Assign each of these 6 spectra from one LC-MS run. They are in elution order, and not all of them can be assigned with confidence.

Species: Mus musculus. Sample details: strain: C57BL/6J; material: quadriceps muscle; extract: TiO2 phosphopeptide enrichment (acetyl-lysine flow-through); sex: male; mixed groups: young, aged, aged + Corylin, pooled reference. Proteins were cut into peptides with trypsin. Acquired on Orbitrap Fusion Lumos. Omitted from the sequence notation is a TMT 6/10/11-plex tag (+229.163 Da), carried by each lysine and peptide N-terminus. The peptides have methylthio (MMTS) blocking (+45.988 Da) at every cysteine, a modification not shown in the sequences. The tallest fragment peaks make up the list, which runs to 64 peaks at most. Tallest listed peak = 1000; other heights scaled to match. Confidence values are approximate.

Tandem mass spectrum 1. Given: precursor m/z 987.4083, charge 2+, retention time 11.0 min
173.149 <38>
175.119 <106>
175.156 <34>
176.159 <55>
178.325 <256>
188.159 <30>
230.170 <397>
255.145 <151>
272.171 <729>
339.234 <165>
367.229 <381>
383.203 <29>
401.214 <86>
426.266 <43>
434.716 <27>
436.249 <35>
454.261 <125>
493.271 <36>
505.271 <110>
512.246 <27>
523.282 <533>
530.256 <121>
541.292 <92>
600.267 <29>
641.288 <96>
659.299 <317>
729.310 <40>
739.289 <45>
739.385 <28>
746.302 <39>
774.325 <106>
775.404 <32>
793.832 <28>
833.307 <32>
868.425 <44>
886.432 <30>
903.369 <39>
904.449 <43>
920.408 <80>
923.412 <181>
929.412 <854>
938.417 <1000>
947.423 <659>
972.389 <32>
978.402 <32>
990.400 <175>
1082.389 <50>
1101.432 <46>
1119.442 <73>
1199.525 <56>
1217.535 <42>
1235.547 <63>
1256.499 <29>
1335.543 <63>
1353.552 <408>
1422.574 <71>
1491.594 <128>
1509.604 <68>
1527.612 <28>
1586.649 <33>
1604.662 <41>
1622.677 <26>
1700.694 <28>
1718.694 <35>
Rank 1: HSSPHQ(deam)S(ph)EDEEEPR
How sure: 0.90
Calculated monoisotopic mass: 1972.8003 Da
Share of listed intensity explained: 57%
Bond coverage: 12 of 13
Neutral mass: 1972.802 Da
Peak labels: y1 175.12, cleaved tag 230.17, y2-NH3 255.15, y2 272.17, a1 339.23, b1 367.23, y3-H2O 383.20, y3 401.21, a2 426.27, b2-H2O 436.25, b2 454.26, y4-H2O 512.25, b3-H2O 523.28, y4 530.26, b3 541.29, y5-H2O 641.29, y5 659.30, y6 774.33, b5 775.40, b6-H2O 886.43, y7 903.37, b6 904.45, prec-H3PO4++ 938.42, y8-H3PO4 972.39, prec-H2O++ 978.40, y9-H3PO4 1101.43, b9-H3PO4 1217.54, y11-H3PO4 1335.54, y12-H3PO4 1422.57, y13-H3PO4 1509.60, b12-H3PO4 1604.66

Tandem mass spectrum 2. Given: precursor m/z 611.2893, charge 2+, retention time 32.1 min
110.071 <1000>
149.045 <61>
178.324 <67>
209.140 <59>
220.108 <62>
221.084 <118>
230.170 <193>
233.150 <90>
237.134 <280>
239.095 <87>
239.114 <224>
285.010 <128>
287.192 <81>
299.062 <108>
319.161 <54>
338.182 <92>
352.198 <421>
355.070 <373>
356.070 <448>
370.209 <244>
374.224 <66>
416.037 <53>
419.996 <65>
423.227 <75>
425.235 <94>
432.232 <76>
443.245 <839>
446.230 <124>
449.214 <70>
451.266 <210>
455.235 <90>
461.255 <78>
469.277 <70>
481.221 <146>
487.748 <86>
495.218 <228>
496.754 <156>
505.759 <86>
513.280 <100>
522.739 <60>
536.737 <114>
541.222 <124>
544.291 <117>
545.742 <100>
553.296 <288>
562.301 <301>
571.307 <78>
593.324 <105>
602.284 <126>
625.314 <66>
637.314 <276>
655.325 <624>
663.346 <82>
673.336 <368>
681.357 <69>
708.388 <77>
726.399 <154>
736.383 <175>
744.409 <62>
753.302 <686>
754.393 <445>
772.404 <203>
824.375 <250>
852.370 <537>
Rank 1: GSS(ph)PDVHTL
How sure: 0.98
Calculated monoisotopic mass: 1220.5641 Da
Share of listed intensity explained: 64%
Bond coverage: 7 of 8
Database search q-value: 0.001
Neutral mass: 1220.564 Da
Termini: one end was not made by the enzyme
Peak labels: immonium H 110.07, internal VH-CO 209.14, cleaved tag 230.17, y2 233.15, internal VH 237.13, internal HT 239.11, b1 287.19, internal VHT 338.18, y3-H2O 352.20, y3 370.21, b2 374.22, b3-H3PO4 443.25, b7-H3PO4++ 446.23, internal PDVH 449.21, y4-H2O 451.27, y4 469.28, b7++ 495.22, b8-H3PO4++ 496.75, b8-H2O++ 536.74, b3 541.22, b8++ 545.74, prec-H3PO4++ 562.30, prec-H2O++ 602.28, b5-H3PO4 655.33, y6-H2O 663.35, y6 681.36, b5 753.30, b6-H3PO4 754.39, a6 824.38, b6 852.37

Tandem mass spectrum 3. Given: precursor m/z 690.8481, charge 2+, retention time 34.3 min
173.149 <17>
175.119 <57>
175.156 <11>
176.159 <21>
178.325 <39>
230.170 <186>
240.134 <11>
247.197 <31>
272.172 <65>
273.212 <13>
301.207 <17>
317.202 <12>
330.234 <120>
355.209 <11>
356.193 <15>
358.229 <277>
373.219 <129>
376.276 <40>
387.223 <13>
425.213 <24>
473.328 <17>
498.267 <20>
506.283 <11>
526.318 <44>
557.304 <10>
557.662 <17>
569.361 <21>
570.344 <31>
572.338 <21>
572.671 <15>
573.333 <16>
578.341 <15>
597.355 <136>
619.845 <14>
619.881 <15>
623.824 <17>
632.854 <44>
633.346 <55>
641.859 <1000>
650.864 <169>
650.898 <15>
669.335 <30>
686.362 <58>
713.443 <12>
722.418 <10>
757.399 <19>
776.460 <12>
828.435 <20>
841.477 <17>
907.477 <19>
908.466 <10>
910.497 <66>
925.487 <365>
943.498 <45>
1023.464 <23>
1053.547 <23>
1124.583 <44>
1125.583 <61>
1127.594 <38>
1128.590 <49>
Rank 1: QPAAPFS(ph)PTR
How sure: 0.99
Calculated monoisotopic mass: 1379.6802 Da
Share of listed intensity explained: 69%
Bond coverage: 6 of 9
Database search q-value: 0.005
Neutral mass: 1379.682 Da
Termini: one end was not made by the enzyme
Peak labels: y1 175.12, cleaved tag 230.17, internal PAA 240.13, a1 330.23, y3-H2O 355.21, y3-NH3 356.19, b1 358.23, y3 373.22, b3 526.32, a4 569.36, b4 597.36, prec-H3PO4++ 641.86, y6-H3PO4 686.36, y7-H3PO4 757.40, y8-H3PO4 828.44, b6 841.48, b7-H3PO4 910.50, y9-H3PO4 925.49, y9 1023.46

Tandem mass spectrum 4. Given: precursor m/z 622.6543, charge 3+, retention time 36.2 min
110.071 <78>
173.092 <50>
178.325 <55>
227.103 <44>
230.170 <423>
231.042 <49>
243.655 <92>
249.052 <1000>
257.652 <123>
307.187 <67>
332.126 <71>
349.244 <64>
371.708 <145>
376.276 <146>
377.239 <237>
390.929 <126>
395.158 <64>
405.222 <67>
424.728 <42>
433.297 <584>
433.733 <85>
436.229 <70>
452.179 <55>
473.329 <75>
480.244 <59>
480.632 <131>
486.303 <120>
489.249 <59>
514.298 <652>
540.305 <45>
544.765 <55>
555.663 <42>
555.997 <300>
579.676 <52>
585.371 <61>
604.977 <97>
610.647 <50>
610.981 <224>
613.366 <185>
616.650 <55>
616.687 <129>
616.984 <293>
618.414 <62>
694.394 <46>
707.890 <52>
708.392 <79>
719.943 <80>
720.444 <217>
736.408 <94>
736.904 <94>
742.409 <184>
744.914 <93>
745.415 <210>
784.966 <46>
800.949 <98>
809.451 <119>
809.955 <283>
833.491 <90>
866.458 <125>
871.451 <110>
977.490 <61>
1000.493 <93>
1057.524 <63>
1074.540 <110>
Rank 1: not identified
Neutral mass: 1864.941 Da

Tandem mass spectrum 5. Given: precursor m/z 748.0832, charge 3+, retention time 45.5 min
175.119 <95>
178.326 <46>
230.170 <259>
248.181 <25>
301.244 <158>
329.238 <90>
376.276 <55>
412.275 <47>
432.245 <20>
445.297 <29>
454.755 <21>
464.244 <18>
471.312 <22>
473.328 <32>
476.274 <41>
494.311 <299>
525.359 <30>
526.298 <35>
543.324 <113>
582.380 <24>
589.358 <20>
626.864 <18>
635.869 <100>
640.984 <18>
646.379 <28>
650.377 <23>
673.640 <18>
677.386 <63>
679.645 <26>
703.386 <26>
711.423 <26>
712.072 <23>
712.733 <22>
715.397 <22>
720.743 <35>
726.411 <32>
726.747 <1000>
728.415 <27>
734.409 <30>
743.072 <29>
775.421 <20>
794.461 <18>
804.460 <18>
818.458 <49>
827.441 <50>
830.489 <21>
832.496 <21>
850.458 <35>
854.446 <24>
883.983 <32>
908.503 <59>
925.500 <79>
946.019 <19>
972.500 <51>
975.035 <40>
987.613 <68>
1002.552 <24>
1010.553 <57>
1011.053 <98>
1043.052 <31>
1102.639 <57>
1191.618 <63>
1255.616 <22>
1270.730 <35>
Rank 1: VM(ox)LGET(-h2o)NPADSKPGTIR
How sure: 0.85
Calculated monoisotopic mass: 2241.2193 Da
Share of listed intensity explained: 73%
Bond coverage: 10 of 16
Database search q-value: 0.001
Neutral mass: 2241.228 Da
Peak labels: y1 175.12, cleaved tag 230.17, a1 301.24, b1 329.24, b2-CH4SO 412.28, b2 476.27, y7++ 494.31, b3-CH4SO 525.36, y5-NH3 526.30, y5 543.32, b4-CH4SO 582.38, b3 589.36, y10-H2O++ 626.86, y10++ 635.87, b4 646.38, b5-CH4SO 711.42, prec-CH4SO+++ 726.75, internal PADSK 728.42, y12++ 734.41, b5 775.42, b6-CH4SO 794.46, y14++ 827.44, b12++ 850.46, y15++ 883.98, b7-CH4SO 908.50, b7 972.50, y7 987.61, y8 1102.64, b10-CH4SO 1191.62, b10 1255.62, y10 1270.73

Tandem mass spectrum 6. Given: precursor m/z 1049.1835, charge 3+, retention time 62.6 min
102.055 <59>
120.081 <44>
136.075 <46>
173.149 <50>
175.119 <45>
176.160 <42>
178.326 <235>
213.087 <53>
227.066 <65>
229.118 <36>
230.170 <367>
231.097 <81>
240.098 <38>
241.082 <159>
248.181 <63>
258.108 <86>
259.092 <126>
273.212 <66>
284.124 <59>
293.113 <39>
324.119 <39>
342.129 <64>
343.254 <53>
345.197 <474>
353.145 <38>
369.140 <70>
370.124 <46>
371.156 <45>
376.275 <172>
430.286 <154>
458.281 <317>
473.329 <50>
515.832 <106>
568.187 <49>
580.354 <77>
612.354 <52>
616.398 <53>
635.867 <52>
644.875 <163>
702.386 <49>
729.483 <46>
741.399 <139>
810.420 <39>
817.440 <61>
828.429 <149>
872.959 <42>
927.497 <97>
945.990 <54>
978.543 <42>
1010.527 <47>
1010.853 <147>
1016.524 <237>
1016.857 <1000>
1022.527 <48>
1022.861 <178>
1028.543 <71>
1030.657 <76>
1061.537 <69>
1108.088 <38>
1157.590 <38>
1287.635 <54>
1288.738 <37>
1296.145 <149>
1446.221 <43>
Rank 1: N(deam)IPGES(ph)VTEEQFTDEEGNLITRK
How sure: 0.75
Neutral mass: 3144.529 Da
Peak labels: immonium E 102.06, immonium F 120.08, cleaved tag 230.17, internal PGE 284.12, b1 345.20, y1 376.28, a2 430.29, b2 458.28, y7++ 515.83, y8++ 580.35, b4 612.35, y3-NH3 616.40, y9-H2O++ 635.87, y9++ 644.88, y10++ 702.39, y4-NH3 729.48, b5 741.40, b6-H3PO4 810.42, y12-H2O++ 817.44, y14-H2O++ 945.99, b8-H3PO4 1010.53, prec-H3PO4+++ 1016.52, y7 1030.66, y16-NH3++ 1061.54, y9 1288.74